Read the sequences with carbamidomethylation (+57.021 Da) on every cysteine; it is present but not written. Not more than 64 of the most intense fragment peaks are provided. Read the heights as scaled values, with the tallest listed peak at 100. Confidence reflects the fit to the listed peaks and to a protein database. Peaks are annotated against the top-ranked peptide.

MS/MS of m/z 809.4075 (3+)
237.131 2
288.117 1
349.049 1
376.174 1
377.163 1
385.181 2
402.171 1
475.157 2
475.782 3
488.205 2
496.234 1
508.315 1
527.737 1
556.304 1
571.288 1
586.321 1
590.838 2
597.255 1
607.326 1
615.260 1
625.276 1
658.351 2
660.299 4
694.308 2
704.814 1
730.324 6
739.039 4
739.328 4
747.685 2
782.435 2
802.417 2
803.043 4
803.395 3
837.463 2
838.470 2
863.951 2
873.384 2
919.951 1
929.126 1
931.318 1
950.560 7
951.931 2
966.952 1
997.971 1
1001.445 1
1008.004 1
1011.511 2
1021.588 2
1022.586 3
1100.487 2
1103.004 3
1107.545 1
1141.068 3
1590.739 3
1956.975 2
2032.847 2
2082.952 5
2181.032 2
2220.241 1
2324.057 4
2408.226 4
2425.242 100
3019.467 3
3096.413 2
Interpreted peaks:
* 508.315 = y4+
* 837.463 = y6+ +K(+86.04)D
* 950.560 = y7+ +I
* 475.782 = y7++
* 1021.588 = y8+ +A
* 873.384 = b7+
* 2181.032 = b19+
* 1100.487 = b10-H2O+
* 615.260 = b11-H2O++
* 694.308 = b13-H2O++
* 730.324 = b14-NH3++
* 803.395 = parent-H2O+++
* 838.470 = y6+ iso1
* 1022.586 = y8+ iso1
Putative peptide: FHVM(+15.99)DVQGSTEASAIK(+86.04)DYVVK
Estimated probability: 35%
Runners-up: FHVM(+15.99)DVQGSTEASAIKDYVVK(+86.04) [5%]
Precursor neutral mass: 2425.201 Da

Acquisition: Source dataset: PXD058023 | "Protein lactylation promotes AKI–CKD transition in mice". The sample was taken from Mus musculus. Recorded for this sample: material: kidney. Proteolysis was carried out with trypsin. Spectra from timsTOF Pro. Multiply charged fragments may be listed at their singly charged m/z, since the data were charge-deconvoluted.